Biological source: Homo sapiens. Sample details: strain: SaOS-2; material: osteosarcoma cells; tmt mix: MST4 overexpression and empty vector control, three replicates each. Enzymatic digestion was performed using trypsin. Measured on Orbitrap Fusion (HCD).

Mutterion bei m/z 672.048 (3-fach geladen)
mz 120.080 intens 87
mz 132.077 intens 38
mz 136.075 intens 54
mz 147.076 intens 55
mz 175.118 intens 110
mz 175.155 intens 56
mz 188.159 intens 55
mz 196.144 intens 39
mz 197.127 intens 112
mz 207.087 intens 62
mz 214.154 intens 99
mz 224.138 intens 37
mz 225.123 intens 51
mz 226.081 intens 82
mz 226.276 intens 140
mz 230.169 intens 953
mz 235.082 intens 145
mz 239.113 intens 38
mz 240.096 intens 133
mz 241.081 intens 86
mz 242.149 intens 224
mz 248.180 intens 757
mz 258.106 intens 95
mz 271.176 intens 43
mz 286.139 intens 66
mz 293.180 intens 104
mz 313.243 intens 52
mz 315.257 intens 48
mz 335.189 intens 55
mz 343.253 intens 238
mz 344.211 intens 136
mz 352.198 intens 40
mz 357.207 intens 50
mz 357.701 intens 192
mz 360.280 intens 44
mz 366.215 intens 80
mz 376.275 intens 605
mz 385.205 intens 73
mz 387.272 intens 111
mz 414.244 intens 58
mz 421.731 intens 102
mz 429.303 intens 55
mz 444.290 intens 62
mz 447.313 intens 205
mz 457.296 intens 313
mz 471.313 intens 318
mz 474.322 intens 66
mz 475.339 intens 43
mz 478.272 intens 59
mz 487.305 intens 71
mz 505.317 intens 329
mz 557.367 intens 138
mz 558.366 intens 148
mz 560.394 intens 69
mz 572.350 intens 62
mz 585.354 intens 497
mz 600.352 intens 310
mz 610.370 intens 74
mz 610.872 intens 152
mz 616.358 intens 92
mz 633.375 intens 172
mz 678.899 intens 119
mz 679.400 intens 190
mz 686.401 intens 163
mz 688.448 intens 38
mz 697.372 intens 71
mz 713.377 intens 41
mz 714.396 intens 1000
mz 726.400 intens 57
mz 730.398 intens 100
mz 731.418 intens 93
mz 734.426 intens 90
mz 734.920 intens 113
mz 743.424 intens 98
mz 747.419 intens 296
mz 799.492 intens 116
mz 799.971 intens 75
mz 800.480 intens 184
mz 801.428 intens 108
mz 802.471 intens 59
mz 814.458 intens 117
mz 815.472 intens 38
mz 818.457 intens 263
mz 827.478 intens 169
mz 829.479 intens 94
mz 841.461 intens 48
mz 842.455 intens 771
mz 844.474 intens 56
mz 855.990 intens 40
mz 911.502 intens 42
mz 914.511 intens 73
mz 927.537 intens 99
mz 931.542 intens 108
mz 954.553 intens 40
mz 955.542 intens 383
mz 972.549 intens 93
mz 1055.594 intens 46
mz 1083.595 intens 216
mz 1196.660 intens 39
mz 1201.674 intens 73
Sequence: (+229.16)-NLQEQLQLANQEK(+229.16)
P(correct): 99%
Close rivals: nothing close
Modifications: a TMT 6/10/11-plex tag on the N-terminus and a TMT 6/10/11-plex tag on K13 | Bonds covered: 12 of 12 | Observed mass: 2013.122 Da
Peak annotations: 230.169 intact tag, 344.211 b1+, 376.275 y1+, 429.303 a2+, 457.296 b2+, 487.305 y2-H2O+, 505.317 y2+, 585.354 b3+, 633.375 y3+, 686.401 a4+, 697.372 b4-NH3+, 714.396 b4+, 730.398 y4-NH3+, 747.419 y4+, 801.428 y5-NH3+, 814.458 a5+, 818.457 y5+, 842.455 b5+, 914.511 y6-NH3+, 931.542 y6+, 955.542 b6+, 1083.595 b7+